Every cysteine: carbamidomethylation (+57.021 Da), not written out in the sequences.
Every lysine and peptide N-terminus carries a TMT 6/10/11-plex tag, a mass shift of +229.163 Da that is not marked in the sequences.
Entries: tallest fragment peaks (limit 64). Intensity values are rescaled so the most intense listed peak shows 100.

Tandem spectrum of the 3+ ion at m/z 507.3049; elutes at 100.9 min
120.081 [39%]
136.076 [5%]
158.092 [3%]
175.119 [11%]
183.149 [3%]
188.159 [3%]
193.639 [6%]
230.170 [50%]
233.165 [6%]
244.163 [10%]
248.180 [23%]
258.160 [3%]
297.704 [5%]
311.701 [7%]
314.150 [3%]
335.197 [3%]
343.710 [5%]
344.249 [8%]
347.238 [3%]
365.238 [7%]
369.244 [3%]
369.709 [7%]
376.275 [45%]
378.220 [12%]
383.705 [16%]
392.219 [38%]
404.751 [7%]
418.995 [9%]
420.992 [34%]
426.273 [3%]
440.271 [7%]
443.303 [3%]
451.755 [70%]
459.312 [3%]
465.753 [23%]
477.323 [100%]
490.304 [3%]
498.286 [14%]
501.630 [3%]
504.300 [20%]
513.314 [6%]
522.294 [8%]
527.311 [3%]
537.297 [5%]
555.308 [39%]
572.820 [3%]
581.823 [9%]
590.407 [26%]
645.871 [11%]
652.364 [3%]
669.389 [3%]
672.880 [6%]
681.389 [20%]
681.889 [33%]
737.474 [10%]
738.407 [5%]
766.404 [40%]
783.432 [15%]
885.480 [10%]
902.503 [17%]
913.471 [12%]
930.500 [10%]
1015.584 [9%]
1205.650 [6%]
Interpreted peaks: y1 +K at 376.275 | y2 +T at 477.323 | y3 +I at 590.407 | y4 +F at 737.474 | y4(2+) at 369.244 | b1(2+) +R at 193.639 | b2(2+) +E at 258.160 | b4 +GP at 669.389 | b4(2+) at 335.197 | b5 +N at 783.432 | b5(2+) at 392.219 | b6 +F at 930.500 | b6(2+) at 465.753 | b7(2+) +I at 522.294 | b8(2+) +T at 572.820 | y2-H2O at 459.312 | b2-NH3 at 498.286 | b3-NH3 at 555.308 | b4-NH3 at 652.364 | b5-NH3 at 766.404 | b5-NH3(2+) at 383.705 | b6-NH3 at 913.471 | a6 at 902.503 | p-NH3(3+) at 501.630 | imm. F at 120.081 | cleaved tag at 230.170
Sequence: REGPNFITK
Assignment confidence: confident
Modifications: only the fixed ones
Elemental formula: C63[13C]8H116N16[15N]2O18
Error: +0.3 ppm
Cleavages seen: 7 of 8
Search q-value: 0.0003
Source protein: Phosphorylase b kinase regulatory subunit beta (PHKB, Q93100)
Residues: 750-758
Order not shown by the fragments: G3-P4

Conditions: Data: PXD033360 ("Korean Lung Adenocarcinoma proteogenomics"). The sample was obtained from Homo sapiens. Experimental condition: material: lung tissue; clinical group: never-smoker lung adenocarcinoma without EGFR or ALK alteration; extract: tryptic peptides, high-pH reversed-phase fraction, global proteome; fraction: 5. enzyme=trypsin. The spectra come from Q Exactive, and fragmentation was by HCD.